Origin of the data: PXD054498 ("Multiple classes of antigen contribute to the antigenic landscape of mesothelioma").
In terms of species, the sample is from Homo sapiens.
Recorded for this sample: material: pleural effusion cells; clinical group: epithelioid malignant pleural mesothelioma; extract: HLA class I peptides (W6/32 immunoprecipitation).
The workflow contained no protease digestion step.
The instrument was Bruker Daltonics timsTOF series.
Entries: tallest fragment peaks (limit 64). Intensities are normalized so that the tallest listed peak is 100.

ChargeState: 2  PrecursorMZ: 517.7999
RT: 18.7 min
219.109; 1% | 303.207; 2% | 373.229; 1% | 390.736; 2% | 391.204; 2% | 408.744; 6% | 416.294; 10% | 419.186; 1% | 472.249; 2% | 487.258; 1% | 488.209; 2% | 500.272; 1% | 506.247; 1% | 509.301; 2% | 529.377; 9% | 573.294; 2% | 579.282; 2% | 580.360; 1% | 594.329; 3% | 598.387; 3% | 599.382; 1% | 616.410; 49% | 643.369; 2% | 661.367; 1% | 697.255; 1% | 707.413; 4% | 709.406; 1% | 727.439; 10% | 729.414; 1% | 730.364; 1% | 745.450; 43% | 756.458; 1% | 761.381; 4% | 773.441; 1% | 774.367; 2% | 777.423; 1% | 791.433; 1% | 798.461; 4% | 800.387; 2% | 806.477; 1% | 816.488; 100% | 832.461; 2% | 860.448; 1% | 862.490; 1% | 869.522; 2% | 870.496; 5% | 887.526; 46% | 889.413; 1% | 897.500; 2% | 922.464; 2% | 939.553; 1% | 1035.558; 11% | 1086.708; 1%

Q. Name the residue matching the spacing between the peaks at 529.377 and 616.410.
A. Gap of 87.033 observed, consistent with residue mass 87.032 for serine (S).

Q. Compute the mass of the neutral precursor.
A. The neutral mass is 1033.585 Da, from (m/z − 1.00728) × 2.

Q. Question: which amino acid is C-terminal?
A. Arginine, written R.

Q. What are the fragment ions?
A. 303.207 [y2]; 416.294 [y3]; 529.377 [y4]; 616.410 [y5]; 745.450 [y6]; 373.229 [y6^2]; 816.488 [y7]; 408.744 [y7^2]; 887.526 [y8]; 219.109 [b2]; 419.186 [b4]; 598.387 [y5-H2O]; 599.382 [y5-NH3]; 727.439 [y6-H2O]; 798.461 [y7-H2O]; 869.522 [y8-H2O]; 870.496 [y8-NH3]; 488.209 [b5-H2O]

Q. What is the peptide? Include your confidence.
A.
1. FAAESIIKR: 0.99

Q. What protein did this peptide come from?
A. Chromobox protein homolog 6 (CBX6, O95503), residues 11 to 19.

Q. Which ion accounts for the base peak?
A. Ion y7 is the peak at m/z 816.488: the last 7 residues (AESIIKR), charge 1+.

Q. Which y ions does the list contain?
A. y2, y3, y4, y5, y6, y7 and y8.